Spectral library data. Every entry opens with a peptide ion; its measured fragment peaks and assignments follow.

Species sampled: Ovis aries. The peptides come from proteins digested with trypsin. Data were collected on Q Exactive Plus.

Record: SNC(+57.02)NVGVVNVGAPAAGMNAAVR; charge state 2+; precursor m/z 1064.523
1085.55:100 (y12),957.49:86 (y10),1397.73:73 (y15),1553.82:71 (y17),1298.67:67 (y14)
1184.62:29 (y13),575.22:18 (b5),175.12:16 (y1),275.08:16 (int(NC(+57.02))),933.51:15
1066.55:15,1028.53:15 (y11),714.29:12 (b7-NH3),1496.80:12 (y16),1652.90:11 (y18)
204.09:11,718.37:10 (y7),615.22:10 (b6-NH3),385.14:10,558.20:10 (b5-NH3)
362.11:10 (b3),587.41:10,476.15:9 (b4),789.40:9 (y8),530.21:8
731.31:7 (b7),940.46:7 (y10-NH3),547.23:7 (a5),374.15:7 (int(C(+57.02)NV)),1281.64:7 (y14-NH3)
697.26:6,459.13:6 (b4-NH3),469.28:6,686.29:6,629.27:5
1408.70:5,202.08:5 (b2),168.07:5,370.21:5 (int(NVGV)),1537.79:5
214.12:5 (int(NV)),813.36:5 (b8-NH3),696.28:5,1536.80:4 (y17-NH3),1380.72:4 (y15-NH3)
2092.93:4,345.22:4 (y3),632.25:4 (b6),864.52:4,186.08:4
416.26:4 (y4),530.31:4 (y5),598.20:4,1095.54:4,597.20:4
1767.94:4,488.19:4 (int(NC(+57.02)NV)),327.07:4,274.19:4 (y2),1332.61:4
703.31:4,1068.53:3 (y12-NH3),1048.54:3,1043.51:3
How sure: 0.98

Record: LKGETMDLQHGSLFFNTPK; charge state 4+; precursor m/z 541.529
244.17:100 (y2),606.32:78 (y5),459.26:38 (y4),753.39:29 (y6),345.21:22 (y3)
649.31:22 (b12²⁺),640.31:20 (b12-H2O²⁺),226.15:20 (y2-H2O),1056.44:18,1038.43:17
242.19:17 (b2),1010.53:16 (y9),441.24:16 (y4-H2O),529.30:14 (b5),775.36:14 (b7)
442.23:13 (y4-NH3),588.32:11 (y5-H2O),195.09:11 (int(HG)),842.54:11,201.12:10 (int(SL))
1016.51:10 (b9),262.12:10 (int(FN)),301.19:10,267.15:10,444.21:10
574.30:9 (y10²⁺),589.31:9,242.15:9 (int(LQ)),605.80:9 (b11²⁺),691.86:9
1011.55:9,1151.52:9,1147.59:9 (y10),511.29:8 (b5-H2O),752.39:8 (y13²⁺)
1169.53:8,343.16:8,327.20:7 (y3-H2O),426.20:7,583.77:7
398.20:7,969.41:7,638.29:7,592.77:7,282.12:7 (int(HGS))
912.38:7,904.43:7,226.12:7,696.85:6 (b13-H2O²⁺),428.25:6 (b4)
288.12:6 (int(GET)),705.86:6 (b13²⁺),953.53:6,1141.53:6,416.21:6 (int(KGET))
187.07:6 (int(GE)),466.27:6,556.29:6,229.12:6 (int(DL)),626.81:6
249.10:6,627.32:6,538.28:6,297.16:6
How sure: 0.99